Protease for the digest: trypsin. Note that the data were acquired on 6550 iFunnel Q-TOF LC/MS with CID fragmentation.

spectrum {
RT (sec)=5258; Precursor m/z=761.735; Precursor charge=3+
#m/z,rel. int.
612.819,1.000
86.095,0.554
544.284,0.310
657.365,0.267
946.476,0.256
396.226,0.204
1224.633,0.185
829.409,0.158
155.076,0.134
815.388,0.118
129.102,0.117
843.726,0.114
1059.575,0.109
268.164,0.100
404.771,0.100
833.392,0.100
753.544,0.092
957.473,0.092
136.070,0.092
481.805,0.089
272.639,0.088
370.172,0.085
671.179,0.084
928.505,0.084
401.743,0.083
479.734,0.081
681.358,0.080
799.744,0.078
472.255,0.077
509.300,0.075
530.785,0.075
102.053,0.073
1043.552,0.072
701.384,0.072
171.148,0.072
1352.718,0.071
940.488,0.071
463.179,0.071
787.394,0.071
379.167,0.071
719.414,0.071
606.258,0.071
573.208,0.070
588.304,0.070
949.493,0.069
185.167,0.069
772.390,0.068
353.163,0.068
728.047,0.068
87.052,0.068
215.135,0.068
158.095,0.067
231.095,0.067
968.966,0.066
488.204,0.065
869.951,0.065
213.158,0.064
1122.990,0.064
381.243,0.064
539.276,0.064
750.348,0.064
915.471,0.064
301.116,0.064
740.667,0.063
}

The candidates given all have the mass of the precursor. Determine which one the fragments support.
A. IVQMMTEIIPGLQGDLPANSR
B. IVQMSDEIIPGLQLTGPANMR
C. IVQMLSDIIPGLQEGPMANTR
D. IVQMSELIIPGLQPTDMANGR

A

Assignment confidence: 99%
Ions assigned: {"86.095": "immonium L/I", "102.053": "immonium E", "158.095": "y1-NH3", "185.167": "a2", "213.158": "b2", "231.095": "int(TE)", "268.164": "int(IPG)", "301.116": "int(QGD)", "370.172": "int(PANS)", "396.226": "int(PGLQ)", "472.255": "b4", "544.284": "y5", "612.819": "y12++", "657.365": "y6", "772.390": "y7", "815.388": "b7-H2O", "829.409": "y8", "833.392": "b7", "946.476": "b8", "957.473": "y9", "1059.575": "b9", "1224.633": "y12"}